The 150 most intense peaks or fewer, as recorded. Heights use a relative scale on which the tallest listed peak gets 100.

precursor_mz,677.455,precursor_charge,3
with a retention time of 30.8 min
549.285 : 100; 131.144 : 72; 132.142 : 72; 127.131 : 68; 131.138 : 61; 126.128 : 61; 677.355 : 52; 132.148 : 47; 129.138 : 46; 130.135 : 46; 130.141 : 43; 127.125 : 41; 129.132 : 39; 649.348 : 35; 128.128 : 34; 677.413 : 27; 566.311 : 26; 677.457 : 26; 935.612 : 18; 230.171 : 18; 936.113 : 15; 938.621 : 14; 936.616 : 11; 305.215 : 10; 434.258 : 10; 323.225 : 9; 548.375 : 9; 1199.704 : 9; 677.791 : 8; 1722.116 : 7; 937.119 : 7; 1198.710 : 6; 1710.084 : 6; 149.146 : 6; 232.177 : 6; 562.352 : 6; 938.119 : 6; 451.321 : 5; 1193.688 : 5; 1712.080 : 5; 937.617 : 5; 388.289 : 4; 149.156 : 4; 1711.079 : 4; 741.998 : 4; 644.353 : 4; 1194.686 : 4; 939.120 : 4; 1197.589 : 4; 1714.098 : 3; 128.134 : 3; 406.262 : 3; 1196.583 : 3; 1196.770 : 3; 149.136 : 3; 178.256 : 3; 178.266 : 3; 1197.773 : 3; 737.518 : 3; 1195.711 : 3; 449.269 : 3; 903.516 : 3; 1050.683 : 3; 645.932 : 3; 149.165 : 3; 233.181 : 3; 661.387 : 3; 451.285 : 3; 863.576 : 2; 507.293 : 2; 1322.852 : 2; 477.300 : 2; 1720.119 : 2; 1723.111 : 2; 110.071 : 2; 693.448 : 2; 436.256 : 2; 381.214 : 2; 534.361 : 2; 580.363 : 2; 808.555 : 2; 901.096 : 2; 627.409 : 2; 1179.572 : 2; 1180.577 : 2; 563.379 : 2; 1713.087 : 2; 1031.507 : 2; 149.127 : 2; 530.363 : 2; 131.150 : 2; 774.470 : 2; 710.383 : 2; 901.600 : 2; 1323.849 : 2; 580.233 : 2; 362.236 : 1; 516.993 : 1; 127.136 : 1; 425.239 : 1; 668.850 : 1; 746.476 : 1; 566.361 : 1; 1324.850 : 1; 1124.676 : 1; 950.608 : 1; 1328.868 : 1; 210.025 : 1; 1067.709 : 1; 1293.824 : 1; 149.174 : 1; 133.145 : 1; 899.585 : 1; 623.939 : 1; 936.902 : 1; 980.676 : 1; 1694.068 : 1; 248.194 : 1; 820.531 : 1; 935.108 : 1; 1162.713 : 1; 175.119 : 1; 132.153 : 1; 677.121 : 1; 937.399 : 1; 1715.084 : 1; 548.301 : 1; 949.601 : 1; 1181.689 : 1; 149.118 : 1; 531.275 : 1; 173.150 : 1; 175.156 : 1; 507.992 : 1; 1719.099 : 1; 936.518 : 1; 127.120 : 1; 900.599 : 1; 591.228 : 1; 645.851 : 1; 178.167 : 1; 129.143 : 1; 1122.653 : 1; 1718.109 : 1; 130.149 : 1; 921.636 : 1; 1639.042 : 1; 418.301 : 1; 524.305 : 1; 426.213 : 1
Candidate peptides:
1. [+304.2071]-K[+304.2071]ALEK[+304.2071]PK[+304.2071], probability 0.90
Modifications: a TMTpro tag on the N-terminus, a TMTpro tag on K1, a TMTpro tag on K5 and a TMTpro tag on K7
Formula: C69[13C]28H168N14[15N]8O22
Protein's organism: Mus musculus
Precursor neutral mass: 2029.343 Da
Order not fixed by the main ion series: none
Peak annotations: 131.144 = reporter; 132.142 = reporter; 127.131 = reporter; 131.138 = reporter; 126.128 = reporter; 132.148 = reporter; 129.138 = reporter; 130.135 = reporter; 130.141 = reporter; 127.125 = reporter; 129.132 = reporter; 128.128 = reporter; 677.457 = p^3; 305.215 = cleaved tag; 548.375 = y2; 677.791 = p^3 M+1; 451.321 = y1; 741.998 = b5^2; 128.134 = reporter; 737.518 = b1; 1050.683 = b4; 808.555 = b2; 530.363 = y2-H2O; 131.150 = reporter; 127.136 = reporter; 133.145 = reporter; 980.676 = y3; 132.153 = reporter; 127.120 = reporter; 129.143 = reporter; 921.636 = b3

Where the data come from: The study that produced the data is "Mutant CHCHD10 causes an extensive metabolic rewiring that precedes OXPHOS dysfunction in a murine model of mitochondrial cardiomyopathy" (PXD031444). The sample originates from Mus musculus. The sample: material: heart. Protease used: trypsin. Mass spectrometer Orbitrap Fusion Lumos, fragmentation HCD.